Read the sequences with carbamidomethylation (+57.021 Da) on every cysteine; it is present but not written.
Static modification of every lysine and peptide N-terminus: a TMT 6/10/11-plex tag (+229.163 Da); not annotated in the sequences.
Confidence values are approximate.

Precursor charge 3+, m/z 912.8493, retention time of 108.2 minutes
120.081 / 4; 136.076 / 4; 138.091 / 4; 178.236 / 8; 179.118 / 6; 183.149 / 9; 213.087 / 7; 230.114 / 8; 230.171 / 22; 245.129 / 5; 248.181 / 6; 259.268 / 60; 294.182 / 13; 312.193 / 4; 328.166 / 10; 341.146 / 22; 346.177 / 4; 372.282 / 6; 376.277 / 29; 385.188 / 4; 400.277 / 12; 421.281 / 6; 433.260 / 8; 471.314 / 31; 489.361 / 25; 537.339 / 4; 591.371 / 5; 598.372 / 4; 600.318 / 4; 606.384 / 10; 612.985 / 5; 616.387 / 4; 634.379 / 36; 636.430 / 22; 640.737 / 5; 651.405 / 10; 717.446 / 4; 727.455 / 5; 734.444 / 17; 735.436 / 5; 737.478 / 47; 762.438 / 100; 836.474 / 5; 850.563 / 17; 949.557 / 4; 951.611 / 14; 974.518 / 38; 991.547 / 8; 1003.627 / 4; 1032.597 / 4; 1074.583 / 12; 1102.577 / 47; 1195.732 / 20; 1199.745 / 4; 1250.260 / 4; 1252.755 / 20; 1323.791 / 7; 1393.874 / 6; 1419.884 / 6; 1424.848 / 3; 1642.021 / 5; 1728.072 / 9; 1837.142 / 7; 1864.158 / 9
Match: GIAYQPDQPLTAGPFTITFLK
Reliability: high, 99%
PTMs: only the fixed ones
Elemental formula: C124[13C]8H204N26[15N]2O34
Theoretical neutral mass: 2735.5304 Da
Error: -1.6 ppm
Cleavages seen: 16 of 20
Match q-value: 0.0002
Protein: Probable metallo-hydrolase YhfI (yhfI, O07607)
Protein positions: 111-131
Protein's organism: Bacillus subtilis
Neutral mass: 2735.526 Da
Order taken from the database: G1-I2, P6-D7, P9-L10, P14-F15
Fragment assignments: 120.081 [imm F], 136.076 [imm Y], 213.087 [int PD], 230.114 [int TAG], 230.171 [tag ion], 245.129 [int PF], 294.182 [int PLT-H2O], 312.193 [int PLT], 328.166 [int PFT-H2O], 341.146 [int QPD], 346.177 [int PFT], 372.282 [a2], 376.277 [y1], 400.277 [b2], 471.314 [b3], 489.361 [y2], 598.372 [y8 2+], 606.384 [a4], 634.379 [b4], 636.430 [y3], 734.444 [a5], 737.478 [y4], 762.438 [b5], 850.563 [y5], 951.611 [y6], 974.518 [b7], 1074.583 [a8], 1102.577 [b8], 1195.732 [y8], 1252.755 [y9], 1323.791 [y10], 1424.848 [y11]

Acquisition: Sample origin: Bacillus subtilis PY79. Conditions of this sample: strain: PY79; material: mature spores; extract: high pH reversed-phase peptide fraction; fraction: 7. Enzyme: trypsin. Instrument | Orbitrap Fusion.